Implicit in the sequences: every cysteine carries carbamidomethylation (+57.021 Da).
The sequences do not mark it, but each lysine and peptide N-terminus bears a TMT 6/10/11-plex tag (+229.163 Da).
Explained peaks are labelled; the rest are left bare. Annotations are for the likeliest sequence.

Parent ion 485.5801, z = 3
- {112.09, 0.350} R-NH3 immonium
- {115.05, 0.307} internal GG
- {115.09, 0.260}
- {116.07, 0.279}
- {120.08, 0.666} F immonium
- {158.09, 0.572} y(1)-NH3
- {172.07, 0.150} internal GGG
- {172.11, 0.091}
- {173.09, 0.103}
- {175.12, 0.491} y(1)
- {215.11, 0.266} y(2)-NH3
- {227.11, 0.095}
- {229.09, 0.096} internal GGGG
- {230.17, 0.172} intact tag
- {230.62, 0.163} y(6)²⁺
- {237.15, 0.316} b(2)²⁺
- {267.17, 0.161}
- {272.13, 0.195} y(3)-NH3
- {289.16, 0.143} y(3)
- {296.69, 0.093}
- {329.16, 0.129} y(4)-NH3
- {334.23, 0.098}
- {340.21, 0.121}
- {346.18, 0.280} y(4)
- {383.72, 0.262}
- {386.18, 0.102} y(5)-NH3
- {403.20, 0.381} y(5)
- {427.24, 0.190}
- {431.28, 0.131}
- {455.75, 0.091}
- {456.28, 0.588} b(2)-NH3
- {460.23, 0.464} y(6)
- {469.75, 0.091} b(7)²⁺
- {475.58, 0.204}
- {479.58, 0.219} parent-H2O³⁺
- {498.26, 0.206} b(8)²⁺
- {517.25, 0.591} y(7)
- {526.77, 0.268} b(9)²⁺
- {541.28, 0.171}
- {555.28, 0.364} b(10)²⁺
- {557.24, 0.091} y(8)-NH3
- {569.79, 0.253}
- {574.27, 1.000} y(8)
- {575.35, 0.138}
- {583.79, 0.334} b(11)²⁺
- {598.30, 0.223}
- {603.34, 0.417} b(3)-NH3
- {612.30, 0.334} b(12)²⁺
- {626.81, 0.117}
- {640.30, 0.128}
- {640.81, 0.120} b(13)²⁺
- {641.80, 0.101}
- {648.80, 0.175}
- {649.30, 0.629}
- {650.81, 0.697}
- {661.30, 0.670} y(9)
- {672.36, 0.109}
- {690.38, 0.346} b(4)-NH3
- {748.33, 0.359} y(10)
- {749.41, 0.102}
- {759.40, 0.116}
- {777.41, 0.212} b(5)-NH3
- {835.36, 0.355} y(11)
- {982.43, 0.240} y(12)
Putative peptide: SRFSSSGGGGGGGR
P(correct): 0.99
Modified residues: only the fixed ones
Elemental formula: C55[13C]4H96N21[15N]O21
Precursor mass error: -2.8 ppm
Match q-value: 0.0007
Species: Homo sapiens

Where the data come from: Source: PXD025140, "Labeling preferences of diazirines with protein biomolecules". The sample was taken from Homo sapiens. Recorded for this sample: strain: SK-N-SH; material: cells; extract: streptavidin enrichment of probe-labelled proteins, tryptic peptides; fraction: fraction 3. The digest was prepared with trypsin. Peptides were fragmented with HCD and the spectra were recorded on Orbitrap Fusion.